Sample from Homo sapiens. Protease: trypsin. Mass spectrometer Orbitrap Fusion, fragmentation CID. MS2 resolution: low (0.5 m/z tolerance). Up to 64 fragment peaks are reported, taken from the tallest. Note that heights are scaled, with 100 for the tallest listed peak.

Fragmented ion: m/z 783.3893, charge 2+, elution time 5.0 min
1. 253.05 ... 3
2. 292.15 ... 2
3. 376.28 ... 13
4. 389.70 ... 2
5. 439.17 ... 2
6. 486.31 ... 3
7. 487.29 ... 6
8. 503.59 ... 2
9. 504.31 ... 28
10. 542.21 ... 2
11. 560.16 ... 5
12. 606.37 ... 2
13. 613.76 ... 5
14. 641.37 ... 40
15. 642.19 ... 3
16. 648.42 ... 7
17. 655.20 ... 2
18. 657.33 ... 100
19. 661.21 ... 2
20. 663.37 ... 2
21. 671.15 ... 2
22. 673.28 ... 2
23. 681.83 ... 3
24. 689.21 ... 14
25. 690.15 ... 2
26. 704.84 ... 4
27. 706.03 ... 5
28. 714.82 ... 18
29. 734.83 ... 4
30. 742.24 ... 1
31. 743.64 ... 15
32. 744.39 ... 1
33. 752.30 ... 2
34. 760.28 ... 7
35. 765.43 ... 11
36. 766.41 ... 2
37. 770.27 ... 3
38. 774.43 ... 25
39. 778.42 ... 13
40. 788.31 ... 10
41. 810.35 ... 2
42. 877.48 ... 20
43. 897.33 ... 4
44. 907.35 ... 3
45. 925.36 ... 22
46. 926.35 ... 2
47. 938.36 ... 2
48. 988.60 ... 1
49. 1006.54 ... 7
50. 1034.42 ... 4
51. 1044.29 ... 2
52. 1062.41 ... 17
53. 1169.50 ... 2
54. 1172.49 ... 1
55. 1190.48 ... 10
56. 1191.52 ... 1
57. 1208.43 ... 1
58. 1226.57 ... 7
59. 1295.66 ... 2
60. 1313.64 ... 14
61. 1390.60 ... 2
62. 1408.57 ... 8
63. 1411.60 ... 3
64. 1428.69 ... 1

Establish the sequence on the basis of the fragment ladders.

The neutral mass of the precursor (m/z 783.3893, 2+) is 1564.764 Da.

In the y series, reading runs from the C-terminus and begins at water plus a proton (19.018):
y1 376.28: +357.26 = K(+229.16)
y2 504.31: +128.03 = Q
y3 641.37: +137.06 = H
y4 778.42: +137.05 = H
y5 877.48: +99.06 = V
y6 1006.54: +129.06 = E
y7 1169.50: +162.96 = Y
y8 1226.57: +57.07 = G
y9 1313.64: +87.07 = S
Intact peptide (MH+) less the final y ion: 252.13 = possibly D + H

b series, N-terminal end first, starting from the mass of a proton (1.007):
b2 253.05: +252.04 = possibly D + H
b? 560.16: +307.11 = possibly C(+57.02) + F, or C(+57.02) + M(+15.99)
b? 689.21: +129.05 = E
b? 788.31: +99.10 = V
b? 925.36: +137.05 = H
b? 1062.41: +137.05 = H
b? 1190.48: +128.07 = Q
What remains between the final b ion and the whole peptide (MH+, less water)? 357.28 = K(+229.16)

Result: <252.04>SGYEVHHQK[TMT6plex], incomplete where a mass is shown.

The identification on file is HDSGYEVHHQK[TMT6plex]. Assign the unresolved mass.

252.04 = HD (calculated 252.086)
Whole peptide: calculated 1564.759 Da, measured 1564.764.

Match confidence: 99%
Identified fragments: 376.28 y1 | 504.31 y2 | 641.37 y3 | 778.42 y4 | 877.48 y5 | 1006.54 y6 | 1169.50 y7 | 1226.57 y8 | 613.76 y8^2+ | 1313.64 y9 | 657.33 y9^2+ | 714.82 y10^2+ | 253.05 b2 | 560.16 b5 | 689.21 b6 | 788.31 b7 | 925.36 b8 | 1062.41 b9 | 1190.48 b10 | 486.31 y2-H2O | 487.29 y2-NH3 | 1295.66 y9-H2O | 648.42 y9-H2O^2+ | 1411.60 y10-NH3 | 706.03 y10-H2O^2+ | 542.21 b5-H2O | 671.15 b6-H2O | 770.27 b7-H2O | 907.35 b8-H2O | 1172.49 b10-H2O | 897.33 a8 | 1034.42 a9 | 774.43 precursor-H2O^2+ | 642.19 y3 13C | 690.15 b6 13C | 926.35 b8 13C | 1191.52 b10 13C